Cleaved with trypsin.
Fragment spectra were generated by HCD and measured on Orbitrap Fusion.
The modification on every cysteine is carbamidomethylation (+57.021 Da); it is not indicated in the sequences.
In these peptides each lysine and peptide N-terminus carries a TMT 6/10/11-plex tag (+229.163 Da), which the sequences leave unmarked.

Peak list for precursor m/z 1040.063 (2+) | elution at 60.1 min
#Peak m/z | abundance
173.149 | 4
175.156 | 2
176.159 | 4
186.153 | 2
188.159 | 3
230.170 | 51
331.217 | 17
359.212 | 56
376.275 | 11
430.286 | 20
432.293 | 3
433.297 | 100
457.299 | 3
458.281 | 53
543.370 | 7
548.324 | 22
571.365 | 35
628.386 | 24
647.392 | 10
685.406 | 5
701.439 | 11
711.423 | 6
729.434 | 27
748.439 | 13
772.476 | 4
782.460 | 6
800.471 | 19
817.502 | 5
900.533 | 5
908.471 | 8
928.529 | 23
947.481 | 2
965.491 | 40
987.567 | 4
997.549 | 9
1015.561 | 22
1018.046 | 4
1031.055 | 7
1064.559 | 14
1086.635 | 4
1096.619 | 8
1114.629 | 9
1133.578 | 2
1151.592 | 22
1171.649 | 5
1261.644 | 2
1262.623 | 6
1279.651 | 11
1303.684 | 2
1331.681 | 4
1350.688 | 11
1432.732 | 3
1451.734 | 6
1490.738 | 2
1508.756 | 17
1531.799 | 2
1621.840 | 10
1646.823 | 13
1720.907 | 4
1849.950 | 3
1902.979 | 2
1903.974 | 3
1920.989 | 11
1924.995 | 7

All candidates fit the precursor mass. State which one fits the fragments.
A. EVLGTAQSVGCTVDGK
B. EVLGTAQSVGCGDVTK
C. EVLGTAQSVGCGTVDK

Option: A; peptide: EVLGTAQSVGCTVDGK. How many b and y ions match? 29 for A, 23 for B and 23 for C.

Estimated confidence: 0.99
What each peak is: 433.297 -> y2 | 359.212 -> b1 | 458.281 -> b2 | 230.170 -> whole tag | 965.491 -> y7 | 571.365 -> b3 | 729.434 -> b5 | 628.386 -> b4 | 928.529 -> b7 | 1151.592 -> y9 | 548.324 -> y3 | 1015.561 -> b8 | 430.286 -> a2 | 800.471 -> b6 | 1508.756 -> y13 | 331.217 -> a1 | 1064.559 -> y8 | 1646.823 -> b14 | 748.439 -> y5 | 701.439 -> a5 | 1350.688 -> y11 | 376.275 -> y1 | 1279.651 -> y10 | 647.392 -> y4 | 1621.840 -> y14 | 1114.629 -> b9 | 997.549 -> b8-H2O | 1096.619 -> b9-H2O | 908.471 -> y6 | 1031.055 -> parent-H2O++ | 543.370 -> a3 | 782.460 -> b6-H2O | 711.423 -> b5-H2O | 1451.734 -> y12 | 1262.623 -> y10-NH3 | 1171.649 -> b10 | 900.533 -> a7 | 1720.907 -> y15 | 772.476 -> a6 | 1331.681 -> b11 | 987.567 -> a8 | 1086.635 -> a9 | 1432.732 -> b12 | 1303.684 -> a11 | 1531.799 -> b13 | 947.481 -> y7-H2O | 1261.644 -> y10-H2O | 1133.578 -> y9-H2O | 1490.738 -> y13-H2O